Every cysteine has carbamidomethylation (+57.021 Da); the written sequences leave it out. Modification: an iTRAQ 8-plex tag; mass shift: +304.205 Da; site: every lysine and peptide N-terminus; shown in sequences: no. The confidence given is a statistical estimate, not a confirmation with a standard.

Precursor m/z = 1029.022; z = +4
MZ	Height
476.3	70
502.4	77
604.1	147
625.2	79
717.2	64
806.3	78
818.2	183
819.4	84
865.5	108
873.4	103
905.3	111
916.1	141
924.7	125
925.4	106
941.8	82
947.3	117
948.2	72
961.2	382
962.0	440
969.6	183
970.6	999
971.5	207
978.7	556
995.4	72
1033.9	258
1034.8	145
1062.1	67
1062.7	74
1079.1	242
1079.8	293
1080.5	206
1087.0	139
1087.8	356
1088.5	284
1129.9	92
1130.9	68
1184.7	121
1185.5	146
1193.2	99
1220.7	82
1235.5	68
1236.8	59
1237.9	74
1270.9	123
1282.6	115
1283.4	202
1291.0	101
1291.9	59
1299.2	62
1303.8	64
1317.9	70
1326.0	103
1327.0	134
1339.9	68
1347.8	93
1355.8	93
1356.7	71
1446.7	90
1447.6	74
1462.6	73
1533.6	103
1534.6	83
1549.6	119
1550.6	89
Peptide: CVLEVISDSLSKPSPM(+15.99)PVSP(+15.99)ECLETLQGDER (tentative, 45%); alternatively CVLEVISDSLSKPSP(+15.99)MPVSP(+15.99)ECLETLQGDER (doubtful, 10%); alternatively CVLEVISDSLSKPSPM(+15.99)P(+15.99)VSPECLETLQGDER (doubtful, 10%)
Peak assignments (best match): 476.3 = y4, 604.1 = y5, 717.2 = y6, 806.3 = b4, 818.2 = y7, 819.4 = y7 isotope, 873.4 = y15 2+, 905.3 = b5, 947.3 = y8, 948.2 = y8 isotope, 970.6 = b12 2+, 995.4 = y17 2+, 1062.7 = b14 2+, 1087.8 = y19 2+, 1184.7 = b16 2+, 1220.7 = b8 or y10, 1282.6 = b18 2+, 1303.8 = y20 2+, 1326.0 = b19 2+, 1462.6 = y12, 1549.6 = y13, 1550.6 = y13 isotope

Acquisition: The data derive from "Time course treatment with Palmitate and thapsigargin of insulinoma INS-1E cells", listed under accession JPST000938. The sample comes from Rattus rattus. The sample: material: INS-1E insulinoma cells; strain: INS-1E. Proteolytic enzyme: trypsin. Tandem mass spectra were obtained on LTQ Orbitrap Velos by means of CID fragmentation. Low-resolution MS/MS; allow 0.5 m/z on fragment masses.